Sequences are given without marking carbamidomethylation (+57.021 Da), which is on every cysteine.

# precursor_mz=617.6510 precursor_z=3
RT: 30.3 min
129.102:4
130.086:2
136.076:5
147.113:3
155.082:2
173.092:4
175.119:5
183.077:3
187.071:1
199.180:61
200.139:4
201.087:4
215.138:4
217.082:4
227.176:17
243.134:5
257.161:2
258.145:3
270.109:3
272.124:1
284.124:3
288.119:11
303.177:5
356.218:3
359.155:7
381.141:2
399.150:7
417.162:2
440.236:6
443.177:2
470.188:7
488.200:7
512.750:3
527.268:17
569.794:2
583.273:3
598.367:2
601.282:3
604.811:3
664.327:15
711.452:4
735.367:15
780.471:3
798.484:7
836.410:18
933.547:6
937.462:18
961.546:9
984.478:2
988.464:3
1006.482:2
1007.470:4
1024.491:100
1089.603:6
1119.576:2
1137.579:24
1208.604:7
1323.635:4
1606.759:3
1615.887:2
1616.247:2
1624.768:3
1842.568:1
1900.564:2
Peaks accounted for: y1 (175.119); y2 (303.177); y3 (440.236); y4 (527.268); y5 (664.327); y6 (735.367); y7 (836.410); y8 (937.462); y9 (1024.491); y9++ (512.750); y10 (1137.579); y11 (1208.604); y11++ (604.811); y12 (1323.635); y15 (1624.768); b2 (227.176); b3 (356.218); y9-H2O (1006.482); y9-NH3 (1007.470); y15-H2O (1606.759); a2 (199.180); int(AT-H2O) (155.082); int(AT) (173.092); int(EA-H2O) (183.077); int(DA) (187.071); int(EA) (201.087); int(IE-CO) (215.138); int(TD) (217.082); int(IE) (243.134); int(ATD-H2O) (270.109); int(ATD) (288.119); int(ATDA) (359.155); int(EATD) (417.162)
Interpretation: IIEATDAISTTAHSHQR
Assignment confidence: very high
PTMs: none; Chemical formula: C77H127N25O28; Precursor mass error: +1.6 ppm; Explained intensity: 78%; Cleavages seen: 14 of 16; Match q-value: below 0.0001; Neutral mass: 1849.931 Da; Residues whose order the peaks leave open: A4-T5
Probable second peptide in the scan: RVVVSGISYQK (2+), giving y1 (147.113); b6 (598.367); b7 (711.452); b8 (798.484); b9 (961.546); b10 (1089.603)

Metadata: In terms of species, the sample is from Schistosoma mansoni. The sample: material: esophageal fragment; time: adult, 45 days after mouse infection. The enzyme used for digestion was trypsin.